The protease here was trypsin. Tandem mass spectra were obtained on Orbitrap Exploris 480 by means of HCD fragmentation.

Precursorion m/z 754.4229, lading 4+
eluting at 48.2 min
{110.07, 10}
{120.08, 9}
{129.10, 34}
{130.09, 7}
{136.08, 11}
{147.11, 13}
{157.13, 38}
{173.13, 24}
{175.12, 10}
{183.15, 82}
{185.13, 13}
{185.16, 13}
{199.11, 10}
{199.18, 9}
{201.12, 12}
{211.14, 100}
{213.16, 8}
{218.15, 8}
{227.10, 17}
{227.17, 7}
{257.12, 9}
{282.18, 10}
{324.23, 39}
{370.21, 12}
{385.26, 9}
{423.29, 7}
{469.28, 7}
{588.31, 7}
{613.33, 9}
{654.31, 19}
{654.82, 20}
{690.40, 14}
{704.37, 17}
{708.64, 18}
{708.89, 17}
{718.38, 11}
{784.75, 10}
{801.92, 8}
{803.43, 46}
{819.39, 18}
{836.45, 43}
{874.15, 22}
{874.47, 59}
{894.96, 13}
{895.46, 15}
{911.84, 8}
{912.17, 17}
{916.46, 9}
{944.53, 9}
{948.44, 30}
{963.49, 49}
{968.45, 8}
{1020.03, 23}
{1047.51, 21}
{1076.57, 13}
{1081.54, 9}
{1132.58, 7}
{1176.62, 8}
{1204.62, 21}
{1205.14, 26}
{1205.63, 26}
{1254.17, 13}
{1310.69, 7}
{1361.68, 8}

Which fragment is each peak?
963.49 is y17^2, 803.43 is y22^3, 836.45 is y23^3, 324.23 is int(LPL), 157.13 is a2, 948.44 is y8, 1020.03 is y18^2, 874.15 is y24^3, 1204.62 is y22^2, 1047.51 is y9, 819.39 is y7, 912.17 is y25^3 13C, 704.37 is y6, 895.46 is y16^2 13C, 1076.57 is y19^2, 185.13 is b2, 894.96 is y16^2, 1254.17 is y23^2, 370.21 is int(GAQL), 175.12 is y1, 110.07 is immonium H, 282.18 is b3, 257.12 is int(GAQ), 385.26 is y3, 1361.68 is y12, 911.84 is y25^3, 801.92 is y14^2, 1310.69 is y24^2, 588.31 is y10^2, 423.29 is int(PLIV)

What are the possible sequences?
ALPLIVGAQLIHADKLGEKVEDSTMPIR - 0.99